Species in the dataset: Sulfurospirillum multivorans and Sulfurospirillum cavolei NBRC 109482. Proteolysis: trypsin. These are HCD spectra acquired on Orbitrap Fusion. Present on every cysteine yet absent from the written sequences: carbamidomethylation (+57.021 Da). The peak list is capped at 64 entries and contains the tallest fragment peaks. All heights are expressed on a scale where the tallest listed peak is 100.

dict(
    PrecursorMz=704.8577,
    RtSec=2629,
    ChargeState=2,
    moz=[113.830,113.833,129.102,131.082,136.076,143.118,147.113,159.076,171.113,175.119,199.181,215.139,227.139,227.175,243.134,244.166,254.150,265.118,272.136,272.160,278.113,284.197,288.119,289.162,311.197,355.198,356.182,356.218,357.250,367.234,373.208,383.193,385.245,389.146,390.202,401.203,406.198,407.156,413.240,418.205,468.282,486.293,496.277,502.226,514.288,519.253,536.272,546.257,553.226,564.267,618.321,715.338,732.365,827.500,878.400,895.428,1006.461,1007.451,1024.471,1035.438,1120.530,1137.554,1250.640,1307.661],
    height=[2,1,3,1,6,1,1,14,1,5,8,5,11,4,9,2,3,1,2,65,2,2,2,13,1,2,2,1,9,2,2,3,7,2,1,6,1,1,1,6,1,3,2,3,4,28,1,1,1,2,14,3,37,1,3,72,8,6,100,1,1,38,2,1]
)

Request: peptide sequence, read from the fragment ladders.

The precursor has m/z 704.8577 and charge 2+, which gives a neutral mass of 1407.701 Da.

y series (read from the C-terminus; start 19.018, water plus a proton):
y1 175.119: +156.101 = R
y2 289.162: +114.043 = N
y3 418.205: +129.043 = E
y4 519.253: +101.048 = T
y5 618.321: +99.068 = V
y6 732.365: +114.044 = N
y7 895.428: +163.063 = Y
y8 1024.471: +129.043 = E
y9 1137.554: +113.083 = L/I
y10 1250.640: +113.086 = L/I
y11 1307.661: +57.021 = G
What is left from the last y ion to MH+: 101.05 = T

b ladder as read from the N-terminus, with a proton (1.007) as the base:
b2 159.076: +158.069 = perhaps A + S, or G + T (order unknown)
b3 272.160: +113.084 = L/I
b4 385.245: +113.085 = L/I
b5 514.288: +129.043 = E

matched_peptide = TGLIEYNVTENR; calculated_mass = 1407.699 Da. Telling L from I takes more than these masses.

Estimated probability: 0.99
Marked peaks: 175.12 = y1 | 289.16 = y2 | 418.21 = y3 | 519.25 = y4 | 618.32 = y5 | 732.37 = y6 | 895.43 = y7 | 1024.47 = y8 | 1137.55 = y9 | 1250.64 = y10 | 1307.66 = y11 | 159.08 = b2 | 272.16 = b3 | 385.25 = b4 | 514.29 = b5 | 272.14 = y2-NH3 | 502.23 = y4-NH3 | 715.34 = y6-NH3 | 878.40 = y7-NH3 | 1006.46 = y8-H2O | 1007.45 = y8-NH3 | 254.15 = b3-H2O | 367.23 = b4-H2O | 496.28 = b5-H2O | 131.08 = a2 | 244.17 = a3 | 357.25 = a4 | 486.29 = a5 | 143.12 = internal GL-CO | 171.11 = internal GL | 199.18 = internal LI-CO | 215.14 = internal IE-CO | 227.18 = internal LI | 243.13 = internal IE | 278.11 = internal YN | 284.20 = internal GLI | 356.22 = internal LIE | 389.15 = internal EYN-H2O | 406.20 = internal IEY | 407.16 = internal EYN | 413.24 = internal GLIE | 136.08 = Y immonium